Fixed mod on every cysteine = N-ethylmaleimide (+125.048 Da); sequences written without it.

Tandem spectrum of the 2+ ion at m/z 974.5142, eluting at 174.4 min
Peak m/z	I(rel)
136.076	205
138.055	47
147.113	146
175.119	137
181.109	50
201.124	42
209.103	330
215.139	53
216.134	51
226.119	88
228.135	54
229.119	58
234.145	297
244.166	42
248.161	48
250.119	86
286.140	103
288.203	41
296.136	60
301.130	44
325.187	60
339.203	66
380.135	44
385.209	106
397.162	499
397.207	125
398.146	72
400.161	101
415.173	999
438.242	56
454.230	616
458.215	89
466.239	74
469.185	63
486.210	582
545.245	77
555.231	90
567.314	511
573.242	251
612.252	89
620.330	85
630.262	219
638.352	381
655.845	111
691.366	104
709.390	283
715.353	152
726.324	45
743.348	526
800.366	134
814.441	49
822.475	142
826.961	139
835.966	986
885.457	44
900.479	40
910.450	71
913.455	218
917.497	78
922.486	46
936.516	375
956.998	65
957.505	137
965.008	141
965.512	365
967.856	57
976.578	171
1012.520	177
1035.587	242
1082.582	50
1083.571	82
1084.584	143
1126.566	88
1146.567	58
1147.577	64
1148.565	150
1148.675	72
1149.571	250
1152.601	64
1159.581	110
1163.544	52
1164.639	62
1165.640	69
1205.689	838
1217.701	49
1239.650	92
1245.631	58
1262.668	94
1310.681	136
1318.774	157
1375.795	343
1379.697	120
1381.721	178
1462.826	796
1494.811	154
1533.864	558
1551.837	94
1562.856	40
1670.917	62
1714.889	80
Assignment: NYHASGIGLVNLAALGYSK
Estimated confidence: confident
Other possibilities: none in contention
Mods: none
Chemical formula: C88H138N24O26
Calculated mass: 1947.0214 Da
Precursor mass error: -3.9 ppm
Bonds covered: 18 of 18
Protein's organism: Drosophila melanogaster
Order taken from the database: none
Peaks accounted for: 136.08 [imm. Y] | 147.11 [y1] | 181.11 [int. HA-CO] | 209.10 [int. HA] | 216.13 [y2-H2O] | 228.14 [int. NL] | 234.15 [y2] | 250.12 [a2] | 296.14 [int. HAS] | 301.13 [int. YH] | 397.16 [b3-H2O] | 397.21 [y3] | 398.15 [b3-NH3] | 415.17 [b3] | 454.23 [y4] | 458.22 [a4] | 469.19 [b4-NH3] | 486.21 [b4] | 545.25 [a5] | 555.23 [b5-H2O] | 567.31 [y5] | 573.24 [b5] | 612.25 [b6-H2O] | 620.33 [b12(2+)] | 630.26 [b6] | 638.35 [y6] | 655.85 [b13(2+)] | 691.37 [b14(2+)] | 709.39 [y7] | 715.35 [a7] | 726.32 [b7-NH3] | 743.35 [b7] | 800.37 [b8] | 822.48 [y8] | 826.96 [y17-H2O(2+)] | 835.97 [y17(2+)] | 885.46 [a9] | 913.46 [b9] | 917.50 [y18(2+)] | 936.52 [y9] | 965.51 [precursor-H2O(2+)] | 1012.52 [b10] | 1035.59 [y10] | 1126.57 [b11] | 1148.68 [y11] | 1205.69 [y12] | 1239.65 [b12] | 1310.68 [b13] | 1318.77 [y13] | 1375.80 [y14] | 1381.72 [b14] | 1462.83 [y15] | 1494.81 [b15] | 1533.86 [y16] | 1551.84 [b16] | 1670.92 [y17] | 1714.89 [b17]

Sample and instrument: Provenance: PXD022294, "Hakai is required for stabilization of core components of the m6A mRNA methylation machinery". The sample analysed here came from Drosophila melanogaster. The enzyme used for digestion was trypsin. Recorded with HCD fragmentation (instrument: Q Exactive Plus).